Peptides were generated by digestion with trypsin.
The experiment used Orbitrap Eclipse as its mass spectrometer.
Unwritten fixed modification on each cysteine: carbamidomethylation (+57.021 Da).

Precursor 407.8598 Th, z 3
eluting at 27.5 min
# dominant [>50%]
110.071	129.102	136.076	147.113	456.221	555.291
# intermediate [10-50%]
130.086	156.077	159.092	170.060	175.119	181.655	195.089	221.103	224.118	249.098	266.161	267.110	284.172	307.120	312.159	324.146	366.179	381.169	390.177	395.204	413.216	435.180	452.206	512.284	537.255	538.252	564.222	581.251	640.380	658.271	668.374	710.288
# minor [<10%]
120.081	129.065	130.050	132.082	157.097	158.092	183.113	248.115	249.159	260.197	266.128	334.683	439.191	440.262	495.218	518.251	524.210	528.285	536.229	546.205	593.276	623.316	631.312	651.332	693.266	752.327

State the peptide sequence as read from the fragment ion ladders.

Precursor at m/z 407.8598 and 3+, hence neutral mass 1220.558 Da.

y ions, from the C-terminus, starting at water plus a proton (19.018):
y1 147.113: +128.095 = K
y2 284.172: +137.059 = H
y3 413.216: +129.044 = E
y4 512.284: +99.068 = V
Remainder from the last y ion to MH+: 709.28 = a gap that this step does not resolve

We read the b series from the N-terminus, starting from a proton (1.007):
b2 324.146: +323.139 = a mass that would fit H + W
b3 381.169: +57.023 = G
b4 452.206: +71.037 = A
b5 581.251: +129.045 = E
b6 710.288: +129.037 = E

Partial sequence: <gap 323.139>GAEEVEHK.

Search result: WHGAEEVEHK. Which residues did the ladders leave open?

323.139 = WH (calculated 323.138)
Calculated mass 1220.557 Da; observed 1220.558 Da.

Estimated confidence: near certain, 99%
Fragment assignments: immonium H = 110.071, y1-H2O = 129.102, y1-NH3 = 130.086, y1 = 147.113, immonium W = 159.092, HGA internal = 266.128, y2-H2O = 266.161, y2 = 284.172, y5-H2O++ = 312.159, b2 = 324.146, VEH internal = 366.179, b3 = 381.169, y3-H2O = 395.204, y3 = 413.216, b4 = 452.206, EVEH internal = 495.218, y4 = 512.284, y9++ = 518.251, b5 = 581.251, y5-H2O = 623.316, b6 = 710.288